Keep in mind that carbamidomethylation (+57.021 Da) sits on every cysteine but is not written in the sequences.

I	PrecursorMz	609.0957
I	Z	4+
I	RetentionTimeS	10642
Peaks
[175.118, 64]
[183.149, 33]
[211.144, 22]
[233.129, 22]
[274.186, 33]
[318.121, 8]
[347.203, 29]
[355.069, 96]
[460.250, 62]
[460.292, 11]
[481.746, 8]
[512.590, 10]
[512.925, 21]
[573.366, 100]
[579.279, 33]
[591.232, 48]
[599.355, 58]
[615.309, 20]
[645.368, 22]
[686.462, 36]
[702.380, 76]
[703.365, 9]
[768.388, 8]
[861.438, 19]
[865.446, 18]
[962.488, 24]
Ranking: {"LPLTVTLHGQSHSYNVLLLATR": "90%"}
Modified residues: none | Chemical formula: C110H181N31O31 | Monoisotopic mass: 2432.3540 Da | Error: -0.1 ppm | Share of listed intensity explained: 35% | Cleavages seen: 6 of 21 | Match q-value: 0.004 | Protein: Lipid/polyisoprenoid-binding YceI-like domain-containing protein (PP_0891, Q88PF9) | Protein positions: 118-139 | Taxon: Pseudomonas putida | Order not shown by the fragments: L1-P2, L3-V16, A20-T21
Annotated peaks: [(175.12, "y_1"), (183.15, "a_2"), (211.14, "b_2"), (347.20, "y_3"), (460.29, "y_4"), (573.37, "y_5"), (686.46, "y_6"), (865.45, "b_16-H2O^2")]

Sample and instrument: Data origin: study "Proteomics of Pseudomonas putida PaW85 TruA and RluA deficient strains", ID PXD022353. Source species: Pseudomonas putida KT2440. The sample: strain: PaW85 (KT2440 isogenic); material: whole cells; genotype: rluA deletion; medium: M9 glucose + casamino acids; time: mid-log phase. Digestion was done with trypsin. The instrument was LTQ Orbitrap XL.